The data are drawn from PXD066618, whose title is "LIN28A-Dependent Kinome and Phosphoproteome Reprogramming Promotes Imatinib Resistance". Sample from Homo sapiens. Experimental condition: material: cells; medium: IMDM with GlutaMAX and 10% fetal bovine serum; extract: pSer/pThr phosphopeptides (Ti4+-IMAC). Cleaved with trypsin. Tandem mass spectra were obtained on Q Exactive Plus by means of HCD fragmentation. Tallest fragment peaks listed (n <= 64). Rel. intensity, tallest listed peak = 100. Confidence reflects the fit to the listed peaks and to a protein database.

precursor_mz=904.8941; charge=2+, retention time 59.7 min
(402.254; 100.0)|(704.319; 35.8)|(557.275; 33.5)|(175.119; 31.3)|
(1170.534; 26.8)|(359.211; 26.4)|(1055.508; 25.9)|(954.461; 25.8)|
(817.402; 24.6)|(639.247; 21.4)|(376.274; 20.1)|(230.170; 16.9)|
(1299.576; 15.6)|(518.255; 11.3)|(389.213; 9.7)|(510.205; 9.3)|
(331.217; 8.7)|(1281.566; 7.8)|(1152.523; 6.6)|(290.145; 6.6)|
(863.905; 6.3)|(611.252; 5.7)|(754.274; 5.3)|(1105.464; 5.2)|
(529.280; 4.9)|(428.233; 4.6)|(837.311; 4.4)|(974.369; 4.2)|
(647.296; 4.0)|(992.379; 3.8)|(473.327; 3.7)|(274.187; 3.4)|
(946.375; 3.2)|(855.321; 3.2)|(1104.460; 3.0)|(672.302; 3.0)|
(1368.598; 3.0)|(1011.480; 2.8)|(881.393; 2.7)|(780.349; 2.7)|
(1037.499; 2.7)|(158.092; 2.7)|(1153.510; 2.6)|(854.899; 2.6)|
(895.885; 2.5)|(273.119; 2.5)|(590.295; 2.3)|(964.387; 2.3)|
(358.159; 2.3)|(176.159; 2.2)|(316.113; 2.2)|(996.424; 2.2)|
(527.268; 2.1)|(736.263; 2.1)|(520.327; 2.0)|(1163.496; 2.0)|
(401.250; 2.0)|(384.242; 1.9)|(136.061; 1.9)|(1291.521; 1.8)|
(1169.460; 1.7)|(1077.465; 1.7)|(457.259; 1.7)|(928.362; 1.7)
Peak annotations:
y1+ 175.119
y2+ 290.145
y3+ 389.213
y4+ 518.255
y5+ 647.296
y6+ 704.319
y7+ 817.402
y8+ 954.461
y9+ 1055.508
y10+ 1170.534
y11+ 1299.576
b1+ 359.211
b2+ 510.205
b3+ 639.247
b4+ 754.274
b5+ 855.321
b6+ 992.379
b7+ 1105.464
b9+ 1291.521
y1-NH3+ 158.092
y2-NH3+ 273.119
y9-H2O+ 1037.499
y10-H2O+ 1152.523
y10-NH3+ 1153.510
y11-H2O+ 1281.566
b4-H2O+ 736.263
b5-H2O+ 837.311
b6-H2O+ 974.369
a1+ 331.217
a3+ 611.252
a6+ 964.387
a7+ 1077.465
parent-H2O++ 895.885
int(GEE) 316.113
int(EEV) 358.159
tag ion 230.170
Possible identities:
#1 [+229.1629]-EC[+47.9847]EDTHLGEEVDR	probable, 90%
PTMs: a TMT 6/10/11-plex tag on the N-terminus and trioxidation on C2
Formula: C68[13C]4H114N19[15N]O32S
Theoretical neutral mass: 1807.7733 Da
Error: +0.2 ppm
Explained intensity: 62%
Bond coverage: 12 of 12
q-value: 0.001
Source protein: Nardilysin (NRDC, O43847)
Order not fixed by the main ion series: none